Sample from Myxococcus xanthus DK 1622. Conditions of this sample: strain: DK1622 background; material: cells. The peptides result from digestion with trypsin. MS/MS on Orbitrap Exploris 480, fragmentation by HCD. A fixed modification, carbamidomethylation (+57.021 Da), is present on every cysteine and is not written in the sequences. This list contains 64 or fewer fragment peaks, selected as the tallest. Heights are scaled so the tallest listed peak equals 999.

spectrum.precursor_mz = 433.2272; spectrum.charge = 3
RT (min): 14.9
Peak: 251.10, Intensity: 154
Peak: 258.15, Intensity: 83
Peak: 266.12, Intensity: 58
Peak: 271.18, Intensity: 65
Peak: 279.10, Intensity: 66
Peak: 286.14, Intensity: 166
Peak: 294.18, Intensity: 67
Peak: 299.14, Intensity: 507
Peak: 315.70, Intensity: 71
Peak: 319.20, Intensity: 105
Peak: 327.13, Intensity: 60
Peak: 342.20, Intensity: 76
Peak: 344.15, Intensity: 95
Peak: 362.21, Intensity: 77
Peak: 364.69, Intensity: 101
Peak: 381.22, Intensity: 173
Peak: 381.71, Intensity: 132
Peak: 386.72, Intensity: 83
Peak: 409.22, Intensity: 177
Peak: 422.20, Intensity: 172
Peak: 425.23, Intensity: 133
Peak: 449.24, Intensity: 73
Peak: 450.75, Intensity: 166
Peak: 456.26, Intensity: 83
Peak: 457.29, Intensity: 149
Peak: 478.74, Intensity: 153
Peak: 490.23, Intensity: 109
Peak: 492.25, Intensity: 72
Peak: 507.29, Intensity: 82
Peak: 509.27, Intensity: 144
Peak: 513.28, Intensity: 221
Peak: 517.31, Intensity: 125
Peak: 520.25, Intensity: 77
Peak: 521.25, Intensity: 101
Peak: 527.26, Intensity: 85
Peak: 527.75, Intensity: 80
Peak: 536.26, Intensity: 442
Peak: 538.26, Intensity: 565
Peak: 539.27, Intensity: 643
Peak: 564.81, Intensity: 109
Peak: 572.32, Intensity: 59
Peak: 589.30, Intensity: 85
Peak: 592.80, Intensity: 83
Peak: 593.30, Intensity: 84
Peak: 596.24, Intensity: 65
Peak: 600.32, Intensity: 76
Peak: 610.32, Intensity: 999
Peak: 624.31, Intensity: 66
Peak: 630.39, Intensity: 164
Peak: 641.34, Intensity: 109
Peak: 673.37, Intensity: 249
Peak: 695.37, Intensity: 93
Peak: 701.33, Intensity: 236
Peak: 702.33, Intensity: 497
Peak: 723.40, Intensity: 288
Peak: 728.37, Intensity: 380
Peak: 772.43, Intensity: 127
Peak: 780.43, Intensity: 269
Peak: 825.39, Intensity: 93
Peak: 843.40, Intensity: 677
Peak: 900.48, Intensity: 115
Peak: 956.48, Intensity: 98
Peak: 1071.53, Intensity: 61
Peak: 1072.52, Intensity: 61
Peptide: LIDLDSQGHATK (90%)
PTMs: none
Formula: C55H92N16O20
Monoisotopic mass: 1296.6674 Da
Error: -5.9 ppm
Explained intensity: 30%
Protein match: Cell division protein PomZ (pomZ, Q1DEM0)
Protein positions: 86-97
Taxon: Myxococcus xanthus
Precursor neutral mass: 1296.660 Da
Cleavage: one end was not made by the enzyme
Residues whose order the peaks leave open: A10-K12
Assigned peaks: internal GHA 266.12 | y3 319.20 | b3 342.20 | internal DLD 344.15 | y7 2+ 364.69 | y8 2+ 422.20 | y4 456.26 | y9 2+ 478.74 | y5 513.28 | y10-H2O 2+ 527.26 | y10-NH3 2+ 527.75 | y10 2+ 536.26 | y11 2+ 592.80 | y11 2+ isotope 593.30 | y6-NH3 624.31 | y6 641.34 | y7 728.37 | b8-NH3 825.39 | y8 843.40 | y9 956.48 | y10 1071.53